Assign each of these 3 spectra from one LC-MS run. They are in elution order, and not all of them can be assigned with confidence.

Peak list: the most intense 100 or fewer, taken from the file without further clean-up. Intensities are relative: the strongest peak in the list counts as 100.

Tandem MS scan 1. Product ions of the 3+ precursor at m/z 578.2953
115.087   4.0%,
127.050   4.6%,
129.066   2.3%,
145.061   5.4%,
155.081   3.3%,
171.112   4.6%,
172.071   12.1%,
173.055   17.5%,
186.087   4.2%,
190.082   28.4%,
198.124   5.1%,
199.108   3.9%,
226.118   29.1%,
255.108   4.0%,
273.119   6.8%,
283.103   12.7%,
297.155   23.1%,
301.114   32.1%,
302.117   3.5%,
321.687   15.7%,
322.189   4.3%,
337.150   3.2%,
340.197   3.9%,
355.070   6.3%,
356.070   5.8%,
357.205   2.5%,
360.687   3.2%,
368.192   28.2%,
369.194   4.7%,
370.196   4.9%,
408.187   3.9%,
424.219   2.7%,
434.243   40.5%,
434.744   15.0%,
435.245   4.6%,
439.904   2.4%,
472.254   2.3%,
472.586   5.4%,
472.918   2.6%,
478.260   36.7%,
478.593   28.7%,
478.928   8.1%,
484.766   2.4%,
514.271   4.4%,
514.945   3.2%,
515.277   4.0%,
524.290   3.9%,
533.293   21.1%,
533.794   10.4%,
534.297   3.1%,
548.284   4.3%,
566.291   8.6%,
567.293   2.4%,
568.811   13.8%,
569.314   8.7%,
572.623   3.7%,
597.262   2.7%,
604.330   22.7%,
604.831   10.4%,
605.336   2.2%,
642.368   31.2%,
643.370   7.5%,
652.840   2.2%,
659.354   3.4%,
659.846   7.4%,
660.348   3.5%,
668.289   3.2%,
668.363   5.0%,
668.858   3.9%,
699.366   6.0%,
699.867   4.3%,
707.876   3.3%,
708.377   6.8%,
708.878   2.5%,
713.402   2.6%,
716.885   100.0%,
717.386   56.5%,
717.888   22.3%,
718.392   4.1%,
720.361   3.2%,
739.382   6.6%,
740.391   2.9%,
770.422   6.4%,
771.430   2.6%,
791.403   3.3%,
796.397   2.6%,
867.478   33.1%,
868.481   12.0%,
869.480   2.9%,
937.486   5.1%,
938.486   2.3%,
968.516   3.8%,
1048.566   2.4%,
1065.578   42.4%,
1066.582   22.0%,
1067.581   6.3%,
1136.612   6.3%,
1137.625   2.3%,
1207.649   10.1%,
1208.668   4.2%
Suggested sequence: N[+0.9840]GQPQAAPTPGAPQNRK, low, 60% or NGQ[+0.9840]PQAAPTPGAPQNRK, low, 40%
Localization is not certain.
Organism: Homo sapiens
Matched peaks (best match):
642.368 → y5
321.687 → y5(2+)
713.402 → y6
357.205 → y6(2+)
770.422 → y7
867.478 → y8
434.243 → y8(2+)
484.766 → y9(2+)
1065.578 → y10
533.293 → y10(2+)
1136.612 → y11
568.811 → y11(2+)
1207.649 → y12
604.330 → y12(2+)
668.363 → y13(2+)
716.885 → y14(2+)
478.260 → y14(3+)
173.055 → b2
301.114 → b3
597.262 → b6
524.290 → y10-H2O(2+)
659.354 → y13-H2O(2+)
659.846 → y13-NH3(2+)
707.876 → y14-H2O(2+)
708.377 → y14-NH3(2+)
283.103 → b3-H2O
145.061 → a2
273.119 → a3
572.623 → precursor-NH3(3+)
129.066 → internal-GA
155.081 → internal-PG
171.112 → internal-PT-CO
186.087 → internal-GQ
198.124 → internal-QP-CO
199.108 → internal-PT
226.118 → internal-QP
297.155 → internal-PQA
368.192 → internal-PQAA
424.219 → internal-PTPGA
566.291 → internal-PQAAPT
302.117 → b3 13C
322.189 → y5(2+) 13C
369.194 → internal-PQAA 13C
434.744 → y8(2+) 13C
435.245 → y8(2+) 13C2
478.593 → y14(3+) 13C
478.928 → y14(3+) 13C2
533.794 → y10(2+) 13C
534.297 → y10(2+) 13C2
567.293 → internal-PQAAPT 13C
569.314 → y11(2+) 13C
604.831 → y12(2+) 13C
605.336 → y12(2+) 13C2
643.370 → y5 13C
660.348 → y13-NH3(2+) 13C
708.878 → y14-NH3(2+) 13C
717.386 → y14(2+) 13C
717.888 → y14(2+) 13C2
718.392 → y14(2+) 13C3
771.430 → y7 13C
868.481 → y8 13C
869.480 → y8 13C2
1066.582 → y10 13C
1067.581 → y10 13C2
1137.625 → y11 13C

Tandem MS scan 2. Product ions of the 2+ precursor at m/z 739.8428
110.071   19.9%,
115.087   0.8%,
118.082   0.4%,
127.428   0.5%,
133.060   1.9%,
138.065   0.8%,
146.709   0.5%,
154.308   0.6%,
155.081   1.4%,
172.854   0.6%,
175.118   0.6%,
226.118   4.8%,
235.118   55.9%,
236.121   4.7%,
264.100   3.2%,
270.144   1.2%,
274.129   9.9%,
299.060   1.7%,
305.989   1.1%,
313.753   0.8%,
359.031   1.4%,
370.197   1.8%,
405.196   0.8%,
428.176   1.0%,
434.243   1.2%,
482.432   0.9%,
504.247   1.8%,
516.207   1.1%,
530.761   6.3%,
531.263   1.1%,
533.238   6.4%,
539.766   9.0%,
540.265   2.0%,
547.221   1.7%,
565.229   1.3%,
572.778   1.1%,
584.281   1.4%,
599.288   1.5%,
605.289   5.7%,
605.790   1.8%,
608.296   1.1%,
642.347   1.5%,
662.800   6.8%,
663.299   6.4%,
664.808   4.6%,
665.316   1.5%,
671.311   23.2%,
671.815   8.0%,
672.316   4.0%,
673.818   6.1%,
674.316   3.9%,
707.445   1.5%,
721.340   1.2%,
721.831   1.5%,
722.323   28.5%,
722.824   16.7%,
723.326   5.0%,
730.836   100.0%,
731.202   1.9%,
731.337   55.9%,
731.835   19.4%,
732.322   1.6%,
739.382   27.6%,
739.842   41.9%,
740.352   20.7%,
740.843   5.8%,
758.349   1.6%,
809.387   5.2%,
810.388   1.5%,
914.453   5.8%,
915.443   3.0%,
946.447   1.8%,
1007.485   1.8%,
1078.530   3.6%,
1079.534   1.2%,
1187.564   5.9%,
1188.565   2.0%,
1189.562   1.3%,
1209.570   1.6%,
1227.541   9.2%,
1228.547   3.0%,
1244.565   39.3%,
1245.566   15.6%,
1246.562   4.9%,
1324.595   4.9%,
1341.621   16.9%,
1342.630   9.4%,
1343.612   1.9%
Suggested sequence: HPGASDRPQPTAMN, high, 99%
Bond coverage: 8 of 13
Organism: Homo sapiens
Matched peaks:
133.060 → y1
264.100 → y2
533.238 → y5
758.349 → y7
914.453 → y8
1244.565 → y12
1341.621 → y13
671.311 → y13(2+)
235.118 → b2
565.229 → b6
721.340 → b7
946.447 → b9
572.778 → b11(2+)
608.296 → b12(2+)
673.818 → b13(2+)
516.207 → y5-NH3
1227.541 → y12-NH3
1324.595 → y13-NH3
662.800 → y13-NH3(2+)
274.129 → b3-H2O
547.221 → b6-H2O
599.288 → b12-H2O(2+)
664.808 → b13-H2O(2+)
730.836 → precursor-H2O(2+)
739.842 → precursor(2+)
155.081 → internal-PG
226.118 → internal-PQ
270.144 → internal-PTA
428.176 → internal-PGASD
584.281 → internal-PGASDR
110.071 → H immonium
236.121 → b2 13C
663.299 → y13-NH3(2+) 13C
665.316 → b13-H2O(2+) 13C
671.815 → y13(2+) 13C
672.316 → y13(2+) 13C2
674.316 → b13(2+) 13C
731.337 → precursor-H2O(2+) 13C
731.835 → precursor-H2O(2+) 13C2
1228.547 → y12-NH3 13C
1245.566 → y12 13C
1246.562 → y12 13C2
1342.630 → y13 13C

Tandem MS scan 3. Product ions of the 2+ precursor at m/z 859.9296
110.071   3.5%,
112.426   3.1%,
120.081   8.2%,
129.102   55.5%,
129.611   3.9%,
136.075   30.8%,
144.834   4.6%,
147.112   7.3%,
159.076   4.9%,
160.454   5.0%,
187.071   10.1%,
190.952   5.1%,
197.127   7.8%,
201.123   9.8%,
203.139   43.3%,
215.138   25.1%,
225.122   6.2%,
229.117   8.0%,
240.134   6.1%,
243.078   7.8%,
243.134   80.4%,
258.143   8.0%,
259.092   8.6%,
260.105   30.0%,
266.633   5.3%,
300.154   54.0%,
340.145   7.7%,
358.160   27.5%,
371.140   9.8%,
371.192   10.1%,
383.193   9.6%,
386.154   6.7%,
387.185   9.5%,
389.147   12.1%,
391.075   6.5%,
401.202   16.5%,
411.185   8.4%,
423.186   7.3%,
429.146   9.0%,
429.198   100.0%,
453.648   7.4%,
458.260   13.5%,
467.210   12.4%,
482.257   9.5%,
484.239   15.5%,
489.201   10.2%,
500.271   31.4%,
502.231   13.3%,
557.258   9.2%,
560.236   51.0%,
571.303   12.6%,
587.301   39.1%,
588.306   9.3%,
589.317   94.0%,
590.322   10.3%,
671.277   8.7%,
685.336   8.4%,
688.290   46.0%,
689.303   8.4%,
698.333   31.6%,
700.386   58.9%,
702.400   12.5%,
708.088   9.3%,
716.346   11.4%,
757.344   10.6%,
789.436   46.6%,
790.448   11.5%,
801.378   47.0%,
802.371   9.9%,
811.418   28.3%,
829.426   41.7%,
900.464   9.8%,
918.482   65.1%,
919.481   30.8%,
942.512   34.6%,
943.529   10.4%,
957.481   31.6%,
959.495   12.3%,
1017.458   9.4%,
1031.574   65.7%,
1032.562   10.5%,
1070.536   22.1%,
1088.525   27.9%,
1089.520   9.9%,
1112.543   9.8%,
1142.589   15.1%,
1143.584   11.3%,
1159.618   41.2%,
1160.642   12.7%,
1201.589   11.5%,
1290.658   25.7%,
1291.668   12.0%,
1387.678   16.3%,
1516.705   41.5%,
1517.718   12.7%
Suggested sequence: ADLEMQIESLKEELA, high, 99%
Bond coverage: 11 of 14
Organism: Homo sapiens
Matched peaks:
203.139 → y2
589.317 → y5
702.400 → y6
789.436 → y7
918.482 → y8
1031.574 → y9
1159.618 → y10
1290.658 → y11
187.071 → b2
300.154 → b3
429.198 → b4
560.236 → b5
688.290 → b6
801.378 → b7
1017.458 → b9
1387.678 → b12
1516.705 → b13
571.303 → y5-H2O
900.464 → y8-H2O
1142.589 → y10-NH3
411.185 → b4-H2O
671.277 → b6-NH3
1112.543 → b10-H2O
685.336 → b12-H2O(2+)
159.076 → a2
401.202 → a4
201.123 → internal-SL
215.138 → internal-LE-CO
225.122 → internal-LE-H2O
229.117 → internal-DL
240.134 → internal-KE-H2O
243.134 → internal-LE
258.143 → internal-KE
259.092 → internal-EE
260.105 → internal-MQ
358.160 → internal-DLE
371.140 → internal-EMQ-H2O
371.192 → internal-QIE
387.185 → internal-KEE
389.147 → internal-EMQ
458.260 → internal-ESLK
489.201 → internal-DLEM
500.271 → internal-LKEE
502.231 → internal-LEMQ
590.322 → y5 13C
919.481 → y8 13C
1143.584 → y10-NH3 13C
1291.668 → y11 13C
1517.718 → b13 13C

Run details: Species: Homo sapiens. Note that fragmentation was by HCD.